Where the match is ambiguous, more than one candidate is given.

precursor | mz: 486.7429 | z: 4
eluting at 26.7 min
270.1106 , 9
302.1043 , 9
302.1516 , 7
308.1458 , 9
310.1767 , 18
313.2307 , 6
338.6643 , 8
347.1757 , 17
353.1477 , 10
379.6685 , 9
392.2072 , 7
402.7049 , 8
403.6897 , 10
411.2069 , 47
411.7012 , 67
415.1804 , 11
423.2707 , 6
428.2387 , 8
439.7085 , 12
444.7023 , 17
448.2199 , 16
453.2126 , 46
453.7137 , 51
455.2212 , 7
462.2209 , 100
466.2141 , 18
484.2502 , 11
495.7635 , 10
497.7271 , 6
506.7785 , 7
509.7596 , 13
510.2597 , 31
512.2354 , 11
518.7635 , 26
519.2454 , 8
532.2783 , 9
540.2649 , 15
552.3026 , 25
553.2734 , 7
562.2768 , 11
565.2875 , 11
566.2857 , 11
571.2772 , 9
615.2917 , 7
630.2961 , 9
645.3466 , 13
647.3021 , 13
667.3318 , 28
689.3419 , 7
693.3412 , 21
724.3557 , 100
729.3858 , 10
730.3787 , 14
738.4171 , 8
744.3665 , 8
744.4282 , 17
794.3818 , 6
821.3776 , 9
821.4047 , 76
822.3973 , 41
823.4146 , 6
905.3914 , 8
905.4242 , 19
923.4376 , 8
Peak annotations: 310.1767: y2 +YK | 552.3026: y4 +EL | 667.3318: y5 +D | 724.3557: y6 +G | 821.4047: y7 +P | 411.2069: y7(2+) | 466.2141: b4 | 565.2875: b5 +V | 693.3412: b6 +Q | 347.1757: b6(2+) | 822.3973: b7 +Q(deam) | 411.7012: b7(2+) | 923.4376: b8 +T | 462.2209: b8(2+) | 518.7635: b9(2+) +L | 562.2768: b10(2+) +S | 338.6643: b6-NH3(2+) | 905.4242: b8-H2O | 453.2126: b8-H2O(2+) | 453.7137: b8-NH3(2+) | 509.7596: b9-H2O(2+) | 553.2734: b10-H2O(2+) | 270.1106: internal-PGD | 415.1804: internal-GDEL | 512.2354: internal-PGDEL
What it could be: {"GHRDVQQ(deam)TLSPGDELYK": "very strong"}
Calculated monoisotopic mass: 1942.9385 Da
Cleavages seen: 11 of 16
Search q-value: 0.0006
Species: Bos taurus
Residues the ladder does not order: G1-D4, E14-L15, Y16-K17

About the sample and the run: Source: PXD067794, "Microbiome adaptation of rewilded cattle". Species: Bos taurus. The sample: material: feces; setting: rewilded free-ranging herd, forest and coastal foraging; extract: microbial cell protein, in-gel tryptic digest. The proteins underwent trypsin digestion. Recorded on timsTOF Pro.